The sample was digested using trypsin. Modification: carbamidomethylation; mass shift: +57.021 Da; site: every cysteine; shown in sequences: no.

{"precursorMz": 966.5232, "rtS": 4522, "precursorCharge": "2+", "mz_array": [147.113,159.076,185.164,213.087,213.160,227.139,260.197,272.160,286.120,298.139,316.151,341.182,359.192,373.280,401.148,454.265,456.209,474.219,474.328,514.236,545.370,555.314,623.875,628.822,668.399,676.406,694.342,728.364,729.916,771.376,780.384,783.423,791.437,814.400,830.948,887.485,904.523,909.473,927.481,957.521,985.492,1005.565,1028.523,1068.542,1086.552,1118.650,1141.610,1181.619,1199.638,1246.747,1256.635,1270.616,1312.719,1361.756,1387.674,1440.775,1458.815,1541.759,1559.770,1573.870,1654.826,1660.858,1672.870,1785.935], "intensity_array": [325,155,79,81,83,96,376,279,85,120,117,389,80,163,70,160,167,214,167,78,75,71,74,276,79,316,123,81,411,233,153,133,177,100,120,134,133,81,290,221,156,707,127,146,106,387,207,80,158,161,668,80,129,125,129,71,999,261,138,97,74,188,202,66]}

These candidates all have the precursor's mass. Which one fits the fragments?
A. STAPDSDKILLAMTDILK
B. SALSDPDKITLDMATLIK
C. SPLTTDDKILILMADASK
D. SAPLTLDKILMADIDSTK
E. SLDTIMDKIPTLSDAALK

SALSDPDKITLDMATLIK (B).

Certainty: very strong
Peak assignments: y1 147.113; b2 159.076; internal-DP 213.087; y2 260.197; b3 272.160; internal-LSD-H2O 298.139; internal-LSD 316.151; b4-H2O 341.182; b4 359.192; y3 373.280; internal-PDKI 454.265; b5-H2O 456.209; b5 474.219; y4 474.328; y5 545.370; internal-PDKIT 555.314; y11^2 623.875; b12^2 628.822; internal-PDKITL 668.399; y6 676.406; b13^2 694.342; y13^2 729.916; b15-H2O^2 771.376; b15^2 780.384; y7 791.437; b8 814.400; y15^2 830.948; y16^2 887.485; y8 904.523; b9-H2O 909.473; b9 927.481; precursor-H2O^2 957.521; y9 1005.565; b10 1028.523; y10 1118.650; b11 1141.610; y11 1246.747; b12 1256.635; y12 1361.756; b13 1387.674; y13 1458.815; b15-H2O 1541.759; b15 1559.770; y14 1573.870; b16-H2O 1654.826; b17 1785.935